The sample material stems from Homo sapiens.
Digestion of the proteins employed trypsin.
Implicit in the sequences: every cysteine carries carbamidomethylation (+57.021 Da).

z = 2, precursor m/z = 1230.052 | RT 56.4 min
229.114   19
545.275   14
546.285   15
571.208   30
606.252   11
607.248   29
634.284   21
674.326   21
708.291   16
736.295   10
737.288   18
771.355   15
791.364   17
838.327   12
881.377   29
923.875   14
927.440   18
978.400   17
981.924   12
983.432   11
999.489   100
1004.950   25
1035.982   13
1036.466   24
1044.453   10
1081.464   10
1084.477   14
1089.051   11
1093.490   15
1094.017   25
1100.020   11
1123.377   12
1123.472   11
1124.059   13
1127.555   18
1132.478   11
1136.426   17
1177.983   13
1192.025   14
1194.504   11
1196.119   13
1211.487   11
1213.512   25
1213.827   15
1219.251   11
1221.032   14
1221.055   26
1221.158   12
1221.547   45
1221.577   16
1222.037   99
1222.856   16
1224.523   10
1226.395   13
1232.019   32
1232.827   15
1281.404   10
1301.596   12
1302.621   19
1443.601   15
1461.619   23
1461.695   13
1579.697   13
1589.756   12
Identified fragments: 999.49 y8; 1221.55 prec-NH3²⁺; 881.38 b9; 674.33 y5; 1127.56 y9; 927.44 y16²⁺; 978.40 b10-NH3; 771.36 y6-H2O; 1443.60 b14-NH3; 545.28 y4; 1221.03 prec-H2O²⁺; 1301.60 y11; 606.25 b6; 736.30 b7-NH3
Candidate peptides: {"QFDGSAFGANYSSQPLDESWPR": "90%"}
Elemental formula: C109H151N29O37
Bonds covered: 7 of 21
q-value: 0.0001
Measured neutral mass: 2458.089 Da
Residues the ladder does not order: Q1-A6, F7-A9, N10-Y11, P15-D17, S19-R22